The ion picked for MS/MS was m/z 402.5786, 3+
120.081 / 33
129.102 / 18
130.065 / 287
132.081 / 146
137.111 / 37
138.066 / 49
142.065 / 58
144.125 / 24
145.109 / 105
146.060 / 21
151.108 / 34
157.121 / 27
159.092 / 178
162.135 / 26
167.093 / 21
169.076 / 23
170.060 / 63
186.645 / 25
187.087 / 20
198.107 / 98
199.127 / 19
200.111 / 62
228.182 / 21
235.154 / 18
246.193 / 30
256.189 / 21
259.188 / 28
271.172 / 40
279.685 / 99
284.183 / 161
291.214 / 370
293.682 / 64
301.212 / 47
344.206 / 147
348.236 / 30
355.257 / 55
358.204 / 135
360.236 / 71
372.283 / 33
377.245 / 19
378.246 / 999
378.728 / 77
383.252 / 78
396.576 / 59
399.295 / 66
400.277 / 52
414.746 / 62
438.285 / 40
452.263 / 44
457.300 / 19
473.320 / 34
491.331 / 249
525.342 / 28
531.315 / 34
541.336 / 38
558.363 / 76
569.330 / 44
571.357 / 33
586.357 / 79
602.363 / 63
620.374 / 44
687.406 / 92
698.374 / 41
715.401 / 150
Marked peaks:
| m/z | ion |
|---|---|
| 291.214 | y1 |
| 378.246 | y2 |
| 491.331 | y3 |
| 620.374 | y4 |
| 301.212 | b1 |
| 151.108 | b1^2 |
| 400.277 | b2 |
| 586.357 | b3 |
| 293.682 | b3^2 |
| 715.401 | b4 |
| 358.204 | b4^2 |
| 414.746 | b5^2 |
| 360.236 | y2-H2O |
| 473.320 | y3-H2O |
| 602.363 | y4-H2O |
| 383.252 | b2-NH3 |
| 569.330 | b3-NH3 |
| 698.374 | b4-NH3 |
| 372.283 | a2 |
| 558.363 | a3 |
| 687.406 | a4 |
| 396.576 | precursor-H2O^3 |
| 159.092 | W immonium |
| 145.109 | intact tag |
Match: (itraq4)-RVWELSK(itraq4)
Confidence: 99%
Chemical formula: C50[13C]6H92N14[15N]2O13
Mass error: -2.7 ppm
Cleavages seen: 6 of 6
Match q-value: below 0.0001
Observed mass: 1204.714 Da
Residues whose order the peaks leave open: none

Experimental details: The sample analysed here came from Homo sapiens. The sample: material: brain vessel tissue; groups in itraq mix: control and three intracranial aneurysm subgroups (pooled). Enzyme: trypsin. Peptides were fragmented with HCD and the spectra were recorded on LTQ Orbitrap.